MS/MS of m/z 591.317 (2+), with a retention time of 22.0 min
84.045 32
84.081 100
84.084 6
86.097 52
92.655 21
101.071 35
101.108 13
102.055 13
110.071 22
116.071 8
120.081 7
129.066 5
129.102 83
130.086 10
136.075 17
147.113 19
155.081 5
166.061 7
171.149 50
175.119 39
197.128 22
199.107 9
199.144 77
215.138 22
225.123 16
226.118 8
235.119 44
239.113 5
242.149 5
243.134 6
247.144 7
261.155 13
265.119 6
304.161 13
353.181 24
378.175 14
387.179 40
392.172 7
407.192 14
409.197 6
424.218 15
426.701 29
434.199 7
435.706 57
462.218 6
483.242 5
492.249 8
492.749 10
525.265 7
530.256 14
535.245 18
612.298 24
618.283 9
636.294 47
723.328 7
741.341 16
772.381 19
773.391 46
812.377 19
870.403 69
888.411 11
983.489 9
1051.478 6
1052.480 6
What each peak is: 86.097 immonium L/I; 110.071 immonium H; 171.149 a2; 175.119 y1; 199.144 b2; 235.119 internal PH; 239.113 internal HT; 378.175 y7-H2O^2; 387.179 y7^2; 426.701 y8-H2O^2; 434.199 y4; 435.706 y8^2; 483.242 y9-H2O^2; 492.249 y9^2; 492.749 y9^2 13C; 535.245 y5; 618.283 y6-H2O; 636.294 y6; 870.403 y8; 983.489 y9
What it could be:
1) VVLPHTTGSDR, 0.99
Modifications: none; Explained intensity: 45%; From protein: Plakophilin 1b (PKP1, A0A671YUV4); Residues: 408-418; Species: Sparus aurata; Observed mass: 1180.619 Da
Further peaks fit a co-eluting peptide: ELQAESTYNK [z=2] - 147.113 y1; 243.134 b2; 261.155 y2; 424.218 y3; 525.265 y4; 612.298 y5; 741.341 y6; 812.377 y7

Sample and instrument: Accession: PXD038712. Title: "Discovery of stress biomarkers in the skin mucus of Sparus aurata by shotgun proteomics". Sample: Sparus aurata. enzyme=trypsin. Note that the instrument was Q Exactive.